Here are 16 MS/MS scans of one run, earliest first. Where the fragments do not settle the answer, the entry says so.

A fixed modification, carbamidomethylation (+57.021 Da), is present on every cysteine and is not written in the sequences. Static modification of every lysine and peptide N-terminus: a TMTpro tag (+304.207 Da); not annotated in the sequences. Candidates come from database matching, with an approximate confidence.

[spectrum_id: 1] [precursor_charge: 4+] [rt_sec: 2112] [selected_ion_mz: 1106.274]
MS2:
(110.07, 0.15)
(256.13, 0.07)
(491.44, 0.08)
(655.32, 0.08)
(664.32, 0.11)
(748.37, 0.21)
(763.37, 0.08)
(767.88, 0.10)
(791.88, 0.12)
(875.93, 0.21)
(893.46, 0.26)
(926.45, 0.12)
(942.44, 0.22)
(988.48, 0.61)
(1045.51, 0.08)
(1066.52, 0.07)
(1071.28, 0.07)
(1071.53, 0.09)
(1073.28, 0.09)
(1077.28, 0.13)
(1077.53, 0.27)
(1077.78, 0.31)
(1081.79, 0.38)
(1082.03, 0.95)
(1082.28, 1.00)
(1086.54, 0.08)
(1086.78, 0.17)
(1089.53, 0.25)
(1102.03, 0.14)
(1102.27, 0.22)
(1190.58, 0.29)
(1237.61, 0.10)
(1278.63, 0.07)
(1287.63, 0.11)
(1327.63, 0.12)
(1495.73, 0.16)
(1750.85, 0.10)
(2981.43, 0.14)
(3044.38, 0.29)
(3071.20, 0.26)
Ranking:
* T[Phospho]QSEESRPQSLQQPATSTTETPASPAHTTPQTQNTSGR: possible, 60%
* TQS[Phospho]EESRPQSLQQPATSTTETPASPAHTTPQTQNTSGR: unlikely, 15%
* TQSEES[Phospho]RPQSLQQPATSTTETPASPAHTTPQTQNTSGR: unlikely, 5%
* TQSEESRPQS[Phospho]LQQPATSTTETPASPAHTTPQTQNTSGR: unlikely, 5%
Peak annotations (best match):
  1082.28 precursor-H3PO4^4+ iso2
  1082.03 precursor-H3PO4^4+ iso1
  988.48 y(9)
  1081.79 precursor-H3PO4^4+
  1190.58 y(11)
  893.46 b(13)-H3PO4^2+
  1089.53 y(10)
  942.44 b(13)^2+
  1102.27 precursor-NH3^4+ iso1
  748.37 y(14)^2+
  875.93 y(17)^2+
  1495.73 y(14)
  110.07 imm(H)
  1102.03 precursor-NH3^4+
  1327.63 y(12)
  926.45 y(18)^2+
  791.88 y(15)^2+
  664.32 y(12)^2+
  1287.63 b(21)-H3PO4^2+
  1750.85 y(17)
  1071.53 y(10)-H2O
  655.32 y(12)-H2O^2+
  763.37 y(7)
  256.13 internal-PAS

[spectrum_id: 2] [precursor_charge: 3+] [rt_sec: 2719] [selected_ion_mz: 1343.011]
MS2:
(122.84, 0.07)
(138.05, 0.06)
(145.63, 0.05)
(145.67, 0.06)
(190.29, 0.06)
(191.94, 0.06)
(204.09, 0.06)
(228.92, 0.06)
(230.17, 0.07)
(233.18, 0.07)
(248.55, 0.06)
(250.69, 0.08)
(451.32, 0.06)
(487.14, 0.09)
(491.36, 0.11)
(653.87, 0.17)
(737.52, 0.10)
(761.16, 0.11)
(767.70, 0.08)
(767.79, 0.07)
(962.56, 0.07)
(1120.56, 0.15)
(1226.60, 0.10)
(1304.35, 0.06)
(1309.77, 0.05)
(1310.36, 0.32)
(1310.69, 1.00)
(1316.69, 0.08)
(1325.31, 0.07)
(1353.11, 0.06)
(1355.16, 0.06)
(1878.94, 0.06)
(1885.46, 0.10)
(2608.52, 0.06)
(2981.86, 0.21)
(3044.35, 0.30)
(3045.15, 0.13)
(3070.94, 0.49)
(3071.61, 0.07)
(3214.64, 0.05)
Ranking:
* KLSSSES[Phospho]PAPDTGSSAASGEADTSRPGTQQK: unlikely, 35%
* KLS[Phospho]SSESPAPDTGSSAASGEADTSRPGTQQK: unlikely, 10%
* KLSS[Phospho]SESPAPDTGSSAASGEADTSRPGTQQK: unlikely, 10%
* KLSSS[Phospho]ESPAPDTGSSAASGEADTSRPGTQQK: unlikely, 10%
Peak annotations (best match):
  1310.69 precursor-H3PO4^3+ iso1
  1310.36 precursor-H3PO4^3+
  653.87 y(9)^2+
  1120.56 y(20)^2+
  1226.60 y(22)^2+
  737.52 b(1)
  962.56 y(6)
  451.32 y(1)
  1309.77 b(7)-H3PO4

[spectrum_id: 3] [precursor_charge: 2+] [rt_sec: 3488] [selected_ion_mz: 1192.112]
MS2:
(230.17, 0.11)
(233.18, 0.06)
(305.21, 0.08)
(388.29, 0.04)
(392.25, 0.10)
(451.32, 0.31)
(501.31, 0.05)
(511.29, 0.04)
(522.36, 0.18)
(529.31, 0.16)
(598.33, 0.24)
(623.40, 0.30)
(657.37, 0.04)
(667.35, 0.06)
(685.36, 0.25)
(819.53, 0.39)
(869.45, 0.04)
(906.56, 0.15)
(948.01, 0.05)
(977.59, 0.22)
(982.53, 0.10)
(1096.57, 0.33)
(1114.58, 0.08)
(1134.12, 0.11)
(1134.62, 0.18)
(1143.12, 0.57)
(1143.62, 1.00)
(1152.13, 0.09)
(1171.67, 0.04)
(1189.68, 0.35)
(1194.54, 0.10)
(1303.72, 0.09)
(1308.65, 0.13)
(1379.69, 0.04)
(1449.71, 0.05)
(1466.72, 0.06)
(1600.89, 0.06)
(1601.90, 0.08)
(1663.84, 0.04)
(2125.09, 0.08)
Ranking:
* SHSS[Phospho]PSLNPDASPVTAK: likely, 65%
* SHS[Phospho]SPSLNPDASPVTAK: unlikely, 30%
Peak annotations (best match):
  1143.62 precursor-H3PO4^2+ iso1
  1143.12 precursor-H3PO4^2+
  819.53 y(5)
  1189.68 y(9)
  1096.57 b(8)-H3PO4
  451.32 y(1)
  623.40 y(3)
  685.36 b(4)-H3PO4
  598.33 b(3)-H2O
  977.59 y(7)
  522.36 y(2)
  529.31 b(2)
  906.56 y(6)
  1308.65 b(10)-H3PO4
  392.25 b(1)
  1194.54 b(8)
  982.53 b(7)-H3PO4
  1303.72 y(10)
  305.21 cleaved tag
  1601.90 y(13) iso1
  1600.89 y(13)
  1466.72 b(12)-H3PO4
  501.31 a(2)
  869.45 b(6)-H3PO4
  1171.67 y(9)-H2O
  511.29 b(2)-H2O
  1379.69 b(11)-H3PO4

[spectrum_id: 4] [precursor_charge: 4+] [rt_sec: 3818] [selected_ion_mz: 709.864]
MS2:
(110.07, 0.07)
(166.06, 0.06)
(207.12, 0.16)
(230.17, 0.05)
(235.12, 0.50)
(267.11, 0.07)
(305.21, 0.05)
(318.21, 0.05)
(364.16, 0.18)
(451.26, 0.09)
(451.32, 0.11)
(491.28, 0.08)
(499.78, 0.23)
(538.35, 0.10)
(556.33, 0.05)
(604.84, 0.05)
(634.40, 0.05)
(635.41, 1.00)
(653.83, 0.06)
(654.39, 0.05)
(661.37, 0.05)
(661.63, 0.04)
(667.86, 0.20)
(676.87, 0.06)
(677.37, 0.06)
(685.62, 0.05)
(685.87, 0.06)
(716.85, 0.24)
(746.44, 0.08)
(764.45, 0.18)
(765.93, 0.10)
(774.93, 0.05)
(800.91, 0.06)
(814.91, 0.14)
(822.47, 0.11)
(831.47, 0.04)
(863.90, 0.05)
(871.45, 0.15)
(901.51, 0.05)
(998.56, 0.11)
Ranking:
* ANSKS[Phospho]EGS[Phospho]PVLPHEPSK: possible, 50%
* ANS[Phospho]KSEGS[Phospho]PVLPHEPSK: possible, 40%
* ANS[Phospho]KS[Phospho]EGSPVLPHEPSK: unlikely, 5%
Peak annotations (best match):
  635.41 y(3)
  235.12 internal-PH
  499.78 y(6)^2+
  764.45 y(4)
  364.16 internal-PHE
  207.12 internal-PH-CO
  451.32 y(1)
  998.56 y(6)
  538.35 y(2)
  451.26 y(5)^2+
  746.44 y(4)-H2O
  267.11 internal-HE
  110.07 imm(H)
  305.21 cleaved tag
  318.21 y(3)^2+
  654.39 y(9)^2+
  901.51 y(5)
  556.33 y(7)^2+

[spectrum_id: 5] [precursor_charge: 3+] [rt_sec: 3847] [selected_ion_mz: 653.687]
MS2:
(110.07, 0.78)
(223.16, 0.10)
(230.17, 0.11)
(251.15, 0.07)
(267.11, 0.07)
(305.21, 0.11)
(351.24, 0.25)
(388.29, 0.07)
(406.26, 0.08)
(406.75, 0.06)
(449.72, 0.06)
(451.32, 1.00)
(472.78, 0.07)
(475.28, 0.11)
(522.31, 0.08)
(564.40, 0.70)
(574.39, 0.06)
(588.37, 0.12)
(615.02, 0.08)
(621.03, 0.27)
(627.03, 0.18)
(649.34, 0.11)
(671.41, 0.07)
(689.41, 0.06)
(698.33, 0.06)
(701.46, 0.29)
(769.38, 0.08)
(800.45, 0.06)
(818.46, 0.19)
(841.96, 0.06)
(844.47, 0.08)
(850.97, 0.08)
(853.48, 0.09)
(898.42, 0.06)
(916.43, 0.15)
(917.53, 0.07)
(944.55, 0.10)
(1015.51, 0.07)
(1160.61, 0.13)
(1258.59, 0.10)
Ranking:
* TS[Phospho]ITEVNEHIK: probable, 95%
Bond coverage: 6 of 10
Order not fixed by the main ion series: S2-E5, N7-E8
Peak annotations:
  451.32 y(1)
  110.07 imm(H)
  564.40 y(2)
  701.46 y(3)
  621.03 precursor-H3PO4^3+
  351.24 y(3)^2+
  818.46 b(5)-H3PO4
  916.43 b(5)
  1160.61 b(8)-H3PO4
  588.37 b(3)-H3PO4
  475.28 b(2)-H3PO4
  305.21 cleaved tag
  649.34 b(9)-H3PO4^2+
  944.55 y(5)
  223.16 internal-HI-CO
  1258.59 b(8)
  522.31 y(6)^2+
  406.26 b(1)
  769.38 b(4)-H2O
  917.53 b(6)-H3PO4
  1015.51 b(6)
  251.15 internal-HI
  267.11 internal-EH
  472.78 y(5)^2+
  689.41 b(4)-H3PO4
  406.75 y(4)-H2O^2+
  898.42 b(5)-H2O
  698.33 b(9)^2+

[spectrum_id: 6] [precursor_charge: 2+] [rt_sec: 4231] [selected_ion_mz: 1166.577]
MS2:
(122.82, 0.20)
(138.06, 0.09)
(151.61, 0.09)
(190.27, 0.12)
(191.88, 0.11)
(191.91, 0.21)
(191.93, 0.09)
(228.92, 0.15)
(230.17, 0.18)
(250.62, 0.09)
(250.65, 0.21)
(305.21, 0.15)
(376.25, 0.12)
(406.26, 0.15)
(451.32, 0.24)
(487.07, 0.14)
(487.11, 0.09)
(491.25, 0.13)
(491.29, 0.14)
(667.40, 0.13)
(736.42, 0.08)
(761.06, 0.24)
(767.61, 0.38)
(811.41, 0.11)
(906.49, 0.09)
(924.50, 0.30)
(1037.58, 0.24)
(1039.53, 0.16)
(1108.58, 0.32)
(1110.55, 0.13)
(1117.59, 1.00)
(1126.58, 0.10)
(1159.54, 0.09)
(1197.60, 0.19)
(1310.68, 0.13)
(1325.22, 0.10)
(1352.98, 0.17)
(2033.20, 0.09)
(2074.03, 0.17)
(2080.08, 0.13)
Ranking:
* TGSSSSILSASSES[Phospho]SEK: probable, 85%
* TGSSSSILSASS[Phospho]ESSEK: unlikely, 5%
* TGSSSSILSAS[Phospho]SESSEK: unlikely, 5%
Bond coverage: 6 of 16
Order not fixed by the main ion series: G2-S6, S9-S14, S15-E16
Peak annotations (best match):
  1117.59 precursor-H3PO4^2+
  924.50 b(7)
  1037.58 b(8)
  451.32 y(1)
  1197.60 y(9)-H3PO4
  1039.53 y(7)-H3PO4
  406.26 b(1)
  305.21 cleaved tag
  1110.55 y(8)-H3PO4
  667.40 y(3)
  1310.68 y(10)-H3PO4
  811.41 b(6)
  906.49 b(7)-H2O
  736.42 y(4)-H3PO4

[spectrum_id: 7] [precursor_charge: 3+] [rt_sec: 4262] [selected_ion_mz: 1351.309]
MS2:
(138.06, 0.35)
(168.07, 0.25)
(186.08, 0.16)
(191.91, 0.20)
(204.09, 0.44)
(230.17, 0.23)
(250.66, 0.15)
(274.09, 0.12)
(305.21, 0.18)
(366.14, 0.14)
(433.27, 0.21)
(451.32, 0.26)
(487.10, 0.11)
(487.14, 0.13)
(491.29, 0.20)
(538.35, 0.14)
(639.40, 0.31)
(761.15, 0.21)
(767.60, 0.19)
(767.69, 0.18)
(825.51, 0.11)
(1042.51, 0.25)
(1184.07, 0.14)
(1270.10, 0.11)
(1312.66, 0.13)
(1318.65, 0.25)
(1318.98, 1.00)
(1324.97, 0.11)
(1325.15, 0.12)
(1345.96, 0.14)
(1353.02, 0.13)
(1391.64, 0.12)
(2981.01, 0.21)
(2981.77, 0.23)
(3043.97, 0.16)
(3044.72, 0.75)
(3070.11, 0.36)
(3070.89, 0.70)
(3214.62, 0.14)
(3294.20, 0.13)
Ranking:
* QYSETEPHDTKEENSGDVEEFS[Phospho]SVTSK: possible, 55%
* QYSETEPHDTKEENS[Phospho]GDVEEFSSVTSK: unlikely, 25%
* QYSETEPHDT[Phospho]KEENSGDVEEFSSVTSK: unlikely, 10%
Peak annotations (best match):
  1318.98 precursor-H3PO4^3+ iso1
  639.40 y(3)
  451.32 y(1)
  1042.51 b(6)
  1318.65 precursor-H3PO4^3+
  433.27 b(1)
  305.21 cleaved tag
  538.35 y(2)
  1184.07 b(15)-NH3^2+
  1391.64 b(9)
  1270.10 b(17)-NH3^2+
  825.51 y(5)

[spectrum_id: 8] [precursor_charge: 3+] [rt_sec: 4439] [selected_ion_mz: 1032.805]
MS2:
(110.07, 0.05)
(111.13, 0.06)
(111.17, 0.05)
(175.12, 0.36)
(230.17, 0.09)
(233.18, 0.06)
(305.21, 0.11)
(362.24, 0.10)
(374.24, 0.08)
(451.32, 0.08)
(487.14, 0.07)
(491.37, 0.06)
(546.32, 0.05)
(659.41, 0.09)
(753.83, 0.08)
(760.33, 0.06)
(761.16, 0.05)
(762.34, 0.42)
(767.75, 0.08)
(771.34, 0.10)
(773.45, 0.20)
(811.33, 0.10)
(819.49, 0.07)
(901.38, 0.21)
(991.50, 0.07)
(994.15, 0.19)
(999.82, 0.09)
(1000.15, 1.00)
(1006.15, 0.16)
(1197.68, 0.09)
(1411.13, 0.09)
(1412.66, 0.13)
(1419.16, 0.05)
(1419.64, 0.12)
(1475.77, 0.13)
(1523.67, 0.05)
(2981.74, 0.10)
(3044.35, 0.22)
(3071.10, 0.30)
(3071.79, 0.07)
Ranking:
* GPSLNPVLDYDHGSRS[Phospho]QESGYYDR: possible, 50%
* GPSLNPVLDYDHGS[Phospho]RSQESGYYDR: possible, 40%
Peak annotations (best match):
  1000.15 precursor-H3PO4^3+
  762.34 y(13)-H3PO4^2+
  175.12 y(1)
  901.38 y(15)-H3PO4^2+
  773.45 b(5)
  1412.66 b(23)-H3PO4^2+
  1475.77 b(11)
  305.21 cleaved tag
  811.33 y(13)^2+
  362.24 b(1)
  659.41 b(4)
  1197.68 b(9)
  991.50 b(16)-H3PO4^2+
  760.33 y(6)
  110.07 imm(H)
  546.32 b(3)
  1523.67 y(13)-H3PO4

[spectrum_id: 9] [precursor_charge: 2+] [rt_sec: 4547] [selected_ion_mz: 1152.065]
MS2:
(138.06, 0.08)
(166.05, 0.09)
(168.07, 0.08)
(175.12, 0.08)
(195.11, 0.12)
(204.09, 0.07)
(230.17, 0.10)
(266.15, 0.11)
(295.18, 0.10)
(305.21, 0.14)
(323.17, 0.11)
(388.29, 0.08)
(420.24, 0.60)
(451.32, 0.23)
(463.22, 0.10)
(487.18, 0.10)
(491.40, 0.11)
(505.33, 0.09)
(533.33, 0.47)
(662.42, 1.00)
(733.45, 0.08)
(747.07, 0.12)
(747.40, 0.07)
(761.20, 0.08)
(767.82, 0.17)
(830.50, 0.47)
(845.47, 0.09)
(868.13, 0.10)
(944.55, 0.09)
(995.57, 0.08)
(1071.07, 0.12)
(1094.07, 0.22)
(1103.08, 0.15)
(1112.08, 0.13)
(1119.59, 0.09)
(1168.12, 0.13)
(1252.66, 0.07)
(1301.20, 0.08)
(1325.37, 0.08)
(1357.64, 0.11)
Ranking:
* DIPNTS[Phospho]SMENPAPNK: possible, 60%
* DIPNTSS[Phospho]MENPAPNK: unlikely, 35%
Peak annotations (best match):
  662.42 y(3)
  420.24 b(1)
  830.50 y(5)
  533.33 b(2)
  451.32 y(1)
  1103.08 precursor-H3PO4^2+
  305.21 cleaved tag
  266.15 internal-PAP
  845.47 b(5)
  505.33 a(2)
  944.55 y(6)
  733.45 y(4)

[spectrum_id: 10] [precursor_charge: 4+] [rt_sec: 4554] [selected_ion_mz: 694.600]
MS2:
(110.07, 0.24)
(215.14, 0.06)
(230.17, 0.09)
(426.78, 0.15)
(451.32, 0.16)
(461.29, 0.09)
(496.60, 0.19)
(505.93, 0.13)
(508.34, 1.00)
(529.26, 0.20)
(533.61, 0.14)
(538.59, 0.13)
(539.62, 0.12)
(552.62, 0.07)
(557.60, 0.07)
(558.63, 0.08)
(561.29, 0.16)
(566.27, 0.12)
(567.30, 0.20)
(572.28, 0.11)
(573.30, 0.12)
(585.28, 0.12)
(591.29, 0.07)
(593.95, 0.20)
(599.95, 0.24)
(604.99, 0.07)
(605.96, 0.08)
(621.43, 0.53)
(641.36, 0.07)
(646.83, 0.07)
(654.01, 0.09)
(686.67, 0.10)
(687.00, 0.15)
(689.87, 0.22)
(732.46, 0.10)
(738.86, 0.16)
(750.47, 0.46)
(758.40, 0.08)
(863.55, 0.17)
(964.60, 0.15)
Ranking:
* KDS[Phospho]CISNHT[Phospho]TIEIGK: possible, 60%
* KDS[Phospho]CIS[Phospho]NHTTIEIGK: unlikely, 25%
Peak annotations (best match):
  508.34 y(2)
  621.43 y(3)
  750.47 y(4)
  110.07 imm(H)
  863.55 y(5)
  738.86 b(7)-NH3^2+
  451.32 y(1)
  426.78 b(2)^2+
  964.60 y(6)
  732.46 y(4)-H2O
  461.29 b(3)-H3PO4^2+
  646.83 b(5)^2+
  641.36 b(6)-H3PO4^2+
  215.14 internal-TI

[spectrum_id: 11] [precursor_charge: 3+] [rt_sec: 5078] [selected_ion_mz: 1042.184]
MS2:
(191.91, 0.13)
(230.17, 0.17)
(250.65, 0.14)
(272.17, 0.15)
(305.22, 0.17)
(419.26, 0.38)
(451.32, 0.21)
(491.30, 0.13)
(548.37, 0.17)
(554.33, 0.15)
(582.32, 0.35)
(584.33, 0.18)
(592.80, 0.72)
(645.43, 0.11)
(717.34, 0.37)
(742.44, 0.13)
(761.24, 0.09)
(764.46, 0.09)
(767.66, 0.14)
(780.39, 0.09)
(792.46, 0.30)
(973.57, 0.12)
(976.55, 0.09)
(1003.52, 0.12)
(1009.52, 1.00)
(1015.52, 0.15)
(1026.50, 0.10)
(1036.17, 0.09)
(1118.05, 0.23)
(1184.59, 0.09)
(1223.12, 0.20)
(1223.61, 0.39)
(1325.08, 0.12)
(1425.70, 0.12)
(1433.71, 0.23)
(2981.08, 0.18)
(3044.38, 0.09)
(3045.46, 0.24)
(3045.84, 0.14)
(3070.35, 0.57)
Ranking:
* NYPLPSPAATEGGSLT[Phospho]PVRDSPCTPR: possible, 60%
* NYPLPSPAATEGGS[Phospho]LTPVRDSPCTPR: unlikely, 15%
* NYPLPSPAAT[Phospho]EGGSLTPVRDSPCTPR: unlikely, 10%
Peak annotations (best match):
  1009.52 precursor-H3PO4^3+
  592.80 y(10)^2+
  1223.61 y(24)-H3PO4^2+ iso1
  419.26 b(1)
  717.34 y(6)
  582.32 b(2)
  792.46 b(4)
  1118.05 y(22)-H3PO4^2+
  1223.12 y(24)-H3PO4^2+
  305.22 cleaved tag
  554.33 a(2)
  272.17 y(2)
  764.46 a(4)
  1036.17 precursor-H2O^3+
  976.55 b(6)
  1184.59 y(10)

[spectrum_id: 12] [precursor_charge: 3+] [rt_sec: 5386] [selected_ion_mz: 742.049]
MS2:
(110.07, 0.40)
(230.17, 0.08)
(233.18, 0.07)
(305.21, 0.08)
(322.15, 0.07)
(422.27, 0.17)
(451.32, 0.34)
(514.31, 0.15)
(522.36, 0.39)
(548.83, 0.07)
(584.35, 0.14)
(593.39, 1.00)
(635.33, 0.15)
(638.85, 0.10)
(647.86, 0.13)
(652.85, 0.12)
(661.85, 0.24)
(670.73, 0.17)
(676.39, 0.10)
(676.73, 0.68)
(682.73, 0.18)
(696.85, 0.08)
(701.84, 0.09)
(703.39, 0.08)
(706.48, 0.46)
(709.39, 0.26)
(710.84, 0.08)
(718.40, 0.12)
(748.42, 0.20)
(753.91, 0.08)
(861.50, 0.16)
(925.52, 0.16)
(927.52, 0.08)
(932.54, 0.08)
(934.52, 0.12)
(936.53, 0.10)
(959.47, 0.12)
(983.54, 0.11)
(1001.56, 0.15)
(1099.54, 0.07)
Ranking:
* S[Phospho]SSSLLAS[Phospho]PSHIAAK: unlikely, 30%
* SSSS[Phospho]LLAS[Phospho]PSHIAAK: unlikely, 25%
* SSS[Phospho]SLLAS[Phospho]PSHIAAK: unlikely, 25%
* SS[Phospho]SSLLAS[Phospho]PSHIAAK: unlikely, 20%
Peak annotations (best match):
  593.39 y(3)
  706.48 y(4)
  110.07 imm(H)
  522.36 y(2)
  451.32 y(1)
  709.39 precursor-H3PO4^3+
  748.42 b(5)-H3PO4
  422.27 y(5)^2+
  861.50 b(6)-H3PO4
  514.31 y(7)^2+
  635.33 b(4)-H3PO4
  584.35 y(9)-H3PO4^2+
  959.47 b(6)
  710.84 b(11)-H3PO4^2+
  305.21 cleaved tag
  932.54 b(7)-H3PO4
  548.83 y(8)-H3PO4^2+
  1099.54 b(8)-H3PO4
  322.15 internal-PSH

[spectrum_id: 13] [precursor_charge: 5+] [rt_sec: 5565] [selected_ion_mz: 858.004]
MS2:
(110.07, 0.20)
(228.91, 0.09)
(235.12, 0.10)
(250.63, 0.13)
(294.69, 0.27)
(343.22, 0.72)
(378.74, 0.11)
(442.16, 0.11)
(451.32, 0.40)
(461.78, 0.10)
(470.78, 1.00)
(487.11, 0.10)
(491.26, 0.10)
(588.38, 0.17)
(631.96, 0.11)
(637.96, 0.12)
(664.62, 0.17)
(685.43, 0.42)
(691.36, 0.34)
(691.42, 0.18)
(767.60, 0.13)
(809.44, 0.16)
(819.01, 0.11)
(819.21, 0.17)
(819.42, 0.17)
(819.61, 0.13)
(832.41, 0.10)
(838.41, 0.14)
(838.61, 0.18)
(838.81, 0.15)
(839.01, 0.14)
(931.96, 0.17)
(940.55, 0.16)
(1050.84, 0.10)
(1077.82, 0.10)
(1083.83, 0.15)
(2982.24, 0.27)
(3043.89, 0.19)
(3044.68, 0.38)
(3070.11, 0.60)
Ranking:
* FRT[Phospho]PS[Phospho]ELHNDNFSLSTIAEGSHPNDDPSAPHK: unlikely, 20%
* FRT[Phospho]PSELHNDNFS[Phospho]LSTIAEGSHPNDDPSAPHK: unlikely, 20%
* FRT[Phospho]PSELHNDNFSLS[Phospho]TIAEGSHPNDDPSAPHK: unlikely, 20%
* FRT[Phospho]PSELHNDNFSLST[Phospho]IAEGSHPNDDPSAPHK: unlikely, 5%
Peak annotations (best match):
  470.78 y(6)^2+
  343.22 y(3)^2+
  685.43 y(3)
  451.32 y(1)
  691.36 y(10)^2+
  294.69 y(2)^2+
  110.07 imm(H)
  838.61 precursor-H3PO4^5+ iso1
  691.42 b(3)-H3PO4
  931.96 y(15)^2+
  588.38 y(2)
  940.55 y(6)
  838.81 precursor-H3PO4^5+ iso2
  839.01 precursor-H3PO4^5+ iso3
  838.41 precursor-H3PO4^5+
  442.16 internal-PNDD
  378.74 y(4)^2+
  461.78 y(6)-H2O^2+
  235.12 internal-HP

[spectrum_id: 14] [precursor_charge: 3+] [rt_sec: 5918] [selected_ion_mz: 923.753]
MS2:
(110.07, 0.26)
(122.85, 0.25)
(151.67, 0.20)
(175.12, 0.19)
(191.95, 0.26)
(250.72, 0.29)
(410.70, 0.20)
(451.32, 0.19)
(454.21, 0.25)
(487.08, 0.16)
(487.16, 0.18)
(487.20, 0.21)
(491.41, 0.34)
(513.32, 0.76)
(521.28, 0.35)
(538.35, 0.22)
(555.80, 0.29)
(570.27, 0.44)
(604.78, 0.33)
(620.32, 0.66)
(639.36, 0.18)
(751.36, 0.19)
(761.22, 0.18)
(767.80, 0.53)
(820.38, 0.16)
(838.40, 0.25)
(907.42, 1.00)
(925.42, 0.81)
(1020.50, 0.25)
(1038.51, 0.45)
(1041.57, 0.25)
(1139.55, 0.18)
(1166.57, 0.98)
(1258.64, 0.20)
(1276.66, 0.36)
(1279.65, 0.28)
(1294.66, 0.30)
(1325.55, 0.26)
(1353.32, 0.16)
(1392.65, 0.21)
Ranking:
* EADMSSIQIPSS[Phospho]PPAHGS[Phospho]PQLR: probable, 90%
Bond coverage: 10 of 21
Order not fixed by the main ion series: E1-D3, P10-S12, P13-S18, P19-L21
Peak annotations:
  907.42 b(6)-H2O
  1166.57 b(8)
  925.42 b(6)
  513.32 y(4)
  620.32 b(3)
  1038.51 b(7)
  570.27 y(10)^2+
  521.28 y(10)-H3PO4^2+
  604.78 y(11)-H3PO4^2+
  1279.65 b(9)
  110.07 imm(H)
  1041.57 y(10)-H3PO4
  1020.50 b(7)-H2O
  838.40 b(5)
  1392.65 y(13)-H3PO4
  175.12 y(1)
  751.36 b(4)
  639.36 y(6)-H3PO4
  1139.55 y(10)
  820.38 b(5)-H2O

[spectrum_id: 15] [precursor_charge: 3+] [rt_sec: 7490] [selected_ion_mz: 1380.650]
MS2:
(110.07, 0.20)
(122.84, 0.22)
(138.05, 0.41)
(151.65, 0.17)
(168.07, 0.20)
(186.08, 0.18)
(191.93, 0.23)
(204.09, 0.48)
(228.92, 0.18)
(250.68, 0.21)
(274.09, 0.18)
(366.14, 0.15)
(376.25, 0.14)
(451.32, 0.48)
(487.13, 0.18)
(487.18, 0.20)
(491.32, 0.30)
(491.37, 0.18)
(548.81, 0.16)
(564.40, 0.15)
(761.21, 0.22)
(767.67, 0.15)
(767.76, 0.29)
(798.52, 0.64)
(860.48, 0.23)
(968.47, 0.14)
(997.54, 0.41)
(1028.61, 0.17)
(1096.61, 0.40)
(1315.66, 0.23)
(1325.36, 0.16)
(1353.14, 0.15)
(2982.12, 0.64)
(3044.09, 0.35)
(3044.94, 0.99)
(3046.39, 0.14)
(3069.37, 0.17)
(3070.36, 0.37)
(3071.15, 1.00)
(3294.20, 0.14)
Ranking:
* ADALANHVPAGWPDESLAGS[Phospho]DS[Phospho]EELDTEPHLK: likely, 65%
* ADALANHVPAGWPDES[Phospho]LAGSDS[Phospho]EELDTEPHLK: unlikely, 10%
* ADALANHVPAGWPDES[Phospho]LAGS[Phospho]DSEELDTEPHLK: unlikely, 10%
Peak annotations (best match):
  798.52 y(4)
  451.32 y(1)
  997.54 b(7)
  1096.61 b(8)
  860.48 b(6)
  110.07 imm(H)
  1028.61 y(6)
  548.81 b(8)^2+
  564.40 y(2)
  376.25 b(1)
  968.47 b(16)^2+

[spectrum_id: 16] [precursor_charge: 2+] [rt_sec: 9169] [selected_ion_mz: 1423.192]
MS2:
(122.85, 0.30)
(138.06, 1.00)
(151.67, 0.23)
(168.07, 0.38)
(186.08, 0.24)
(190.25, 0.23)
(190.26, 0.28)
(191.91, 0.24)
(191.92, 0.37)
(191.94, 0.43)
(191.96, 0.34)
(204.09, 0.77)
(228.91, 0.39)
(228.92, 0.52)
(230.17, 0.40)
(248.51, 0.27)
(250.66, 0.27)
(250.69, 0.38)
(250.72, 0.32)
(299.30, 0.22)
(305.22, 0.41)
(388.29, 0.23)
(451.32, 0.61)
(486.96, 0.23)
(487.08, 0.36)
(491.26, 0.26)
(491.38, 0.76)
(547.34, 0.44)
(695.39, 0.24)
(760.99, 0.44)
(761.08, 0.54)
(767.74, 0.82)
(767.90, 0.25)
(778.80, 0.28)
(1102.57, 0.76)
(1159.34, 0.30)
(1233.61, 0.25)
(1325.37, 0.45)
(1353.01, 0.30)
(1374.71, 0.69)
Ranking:
* LEGAGS[Phospho]ATIAEVEMPFYEDK: likely, 75%
* LEGAGSAT[Phospho]IAEVEMPFYEDK: unlikely, 10%
Peak annotations (best match):
  1102.57 y(6)
  451.32 y(1)
  547.34 b(2)
  305.22 cleaved tag
  1233.61 y(7)
  695.39 y(3)

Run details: The sample comes from Mus musculus. The study characterises knock-in mice carrying a human autism-linked Dyrk1a frameshift mutation (I48K) and tests whether early chronic lithium treatment rescues their phenotypes. Whole-brain phospho-proteomes were compared between wild-type and mutant mice, vehicle- or lithium-treated, at postnatal day 21. Only two fraction runs are deposited, so each run likely holds several conditions. The sample: material: whole brain; time: postnatal day 21; extract: phosphopeptide immunoaffinity enrichment. The proteins were cleaved with trypsin. Fragment spectra were generated by HCD and measured on Orbitrap Fusion.